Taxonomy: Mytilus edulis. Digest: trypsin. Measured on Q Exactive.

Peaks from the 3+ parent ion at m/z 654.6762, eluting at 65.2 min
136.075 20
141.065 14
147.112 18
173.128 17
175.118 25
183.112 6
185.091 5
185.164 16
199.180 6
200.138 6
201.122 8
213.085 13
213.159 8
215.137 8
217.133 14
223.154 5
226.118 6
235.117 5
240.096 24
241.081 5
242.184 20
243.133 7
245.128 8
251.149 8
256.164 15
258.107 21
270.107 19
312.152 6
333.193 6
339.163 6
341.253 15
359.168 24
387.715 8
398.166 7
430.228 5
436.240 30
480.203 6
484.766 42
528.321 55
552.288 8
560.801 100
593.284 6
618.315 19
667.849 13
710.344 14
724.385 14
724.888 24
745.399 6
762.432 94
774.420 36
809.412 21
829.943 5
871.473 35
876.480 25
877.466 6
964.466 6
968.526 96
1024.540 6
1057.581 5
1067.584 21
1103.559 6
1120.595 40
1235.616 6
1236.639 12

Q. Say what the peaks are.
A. 175.118 -> y1 +R, 528.321 -> y4 +PQK, 333.193 -> y5(2+) +H, 762.432 -> y6 +P, 876.480 -> y7 +N, 1120.595 -> y9 +PF, 560.801 -> y9(2+), 1235.616 -> y10 +D, 618.315 -> y10(2+), 667.849 -> y11(2+) +V, 724.385 -> y12(2+) +I, 745.399 -> y6-NH3, 430.228 -> y7-NH3(2+), 1103.559 -> y9-NH3, 552.288 -> y9-NH3(2+), 141.065 -> b2-H2O, 270.107 -> b3-H2O, 398.166 -> b4-H2O, 312.152 -> int(VDP), 359.168 -> int(PFN), 724.888 -> y12(2+)+i

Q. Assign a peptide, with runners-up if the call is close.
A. GTEQVIVDPFNPHPQKR, secure